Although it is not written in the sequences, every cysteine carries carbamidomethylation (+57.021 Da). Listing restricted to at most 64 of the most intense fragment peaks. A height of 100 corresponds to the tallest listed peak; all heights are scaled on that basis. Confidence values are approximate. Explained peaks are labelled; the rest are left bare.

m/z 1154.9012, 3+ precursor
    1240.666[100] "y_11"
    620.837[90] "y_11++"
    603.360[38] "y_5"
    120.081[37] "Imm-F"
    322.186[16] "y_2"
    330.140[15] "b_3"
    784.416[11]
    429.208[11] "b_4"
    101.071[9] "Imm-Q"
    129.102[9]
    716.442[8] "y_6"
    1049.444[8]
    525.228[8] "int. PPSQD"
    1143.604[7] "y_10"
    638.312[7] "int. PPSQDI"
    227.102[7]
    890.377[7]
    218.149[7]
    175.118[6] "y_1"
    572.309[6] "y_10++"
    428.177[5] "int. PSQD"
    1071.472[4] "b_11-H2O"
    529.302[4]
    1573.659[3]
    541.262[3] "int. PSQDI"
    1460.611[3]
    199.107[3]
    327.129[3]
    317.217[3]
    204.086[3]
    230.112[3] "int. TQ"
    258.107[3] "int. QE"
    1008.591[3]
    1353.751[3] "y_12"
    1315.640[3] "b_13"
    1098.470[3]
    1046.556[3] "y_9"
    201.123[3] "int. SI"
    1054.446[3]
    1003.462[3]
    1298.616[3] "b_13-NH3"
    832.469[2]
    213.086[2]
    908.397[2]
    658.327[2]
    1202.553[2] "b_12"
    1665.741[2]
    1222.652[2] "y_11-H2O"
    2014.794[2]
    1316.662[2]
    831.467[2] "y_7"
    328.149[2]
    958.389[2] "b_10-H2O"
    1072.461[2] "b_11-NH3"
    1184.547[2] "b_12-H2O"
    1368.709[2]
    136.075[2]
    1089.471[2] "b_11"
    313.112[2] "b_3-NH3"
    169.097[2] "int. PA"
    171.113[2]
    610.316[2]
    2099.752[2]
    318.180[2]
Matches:
1) NSQVGSDNSSILLFDSTQESLPPSQDIPAIFR - 90%
Chemical formula: C150H236N40O54
Calculated monoisotopic mass: 3461.6951 Da
Mass error: -3.8 ppm
Share of listed intensity explained: 78%
Backbone bonds with an ion: 14 of 31
Protein's organism: Homo sapiens
Precursor neutral mass: 3461.682 Da
Stretches of unproven order: N1-Q3, G5-I11, F14-S20, S24-Q25, P28-I30

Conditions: Sample from Homo sapiens. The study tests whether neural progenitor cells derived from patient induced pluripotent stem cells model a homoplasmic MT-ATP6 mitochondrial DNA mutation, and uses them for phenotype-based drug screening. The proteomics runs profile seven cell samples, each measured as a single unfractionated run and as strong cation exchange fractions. The sample: method: strong cation exchange fractionation; extract: strong cation exchange peptide fraction; fraction: SCX fraction 3. Proteins were cut into peptides with trypsin. Precursor fragmentation: HCD.